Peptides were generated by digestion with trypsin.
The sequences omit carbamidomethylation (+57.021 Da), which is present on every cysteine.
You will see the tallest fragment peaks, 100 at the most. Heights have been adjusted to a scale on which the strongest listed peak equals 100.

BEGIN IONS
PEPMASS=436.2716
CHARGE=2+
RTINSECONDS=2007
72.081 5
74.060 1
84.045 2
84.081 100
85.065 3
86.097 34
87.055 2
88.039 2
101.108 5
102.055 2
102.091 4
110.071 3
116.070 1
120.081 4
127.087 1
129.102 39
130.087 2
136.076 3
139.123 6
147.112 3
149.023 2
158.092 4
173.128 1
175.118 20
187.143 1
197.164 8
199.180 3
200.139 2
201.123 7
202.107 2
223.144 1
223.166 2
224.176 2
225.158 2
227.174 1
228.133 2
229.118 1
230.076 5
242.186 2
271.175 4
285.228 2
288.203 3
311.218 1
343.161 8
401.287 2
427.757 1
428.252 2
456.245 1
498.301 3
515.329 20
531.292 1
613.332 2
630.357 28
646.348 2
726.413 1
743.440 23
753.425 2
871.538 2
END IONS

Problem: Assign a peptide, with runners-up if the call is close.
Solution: KLDNLLR
Probability correct: 99%
Lower-ranked matches: none in contention

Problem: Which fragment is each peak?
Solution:
Imm-K-NH3: 84.081
Imm-L/I: 86.097
Imm-N: 87.055
Imm-D: 88.039
a(1): 101.108
y(1)-NH3: 158.092
y(1): 175.118
b(2)-H2O: 224.176
b(2)-NH3: 225.158
b(2): 242.186
y(2)-NH3: 271.175
y(2): 288.203
internal LDN: 343.161
y(3): 401.287
parent-NH3^2: 427.757
internal LDNL: 456.245
y(4)-NH3: 498.301
y(4): 515.329
y(5)-NH3: 613.332
y(5): 630.357
y(6)-NH3: 726.413
y(6): 743.440
parent: 871.538

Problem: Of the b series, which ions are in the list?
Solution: b2.

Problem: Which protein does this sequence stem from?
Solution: Adenylate kinase 2 (Smp_061940, A0A3Q0KGQ7), residues 114 to 120.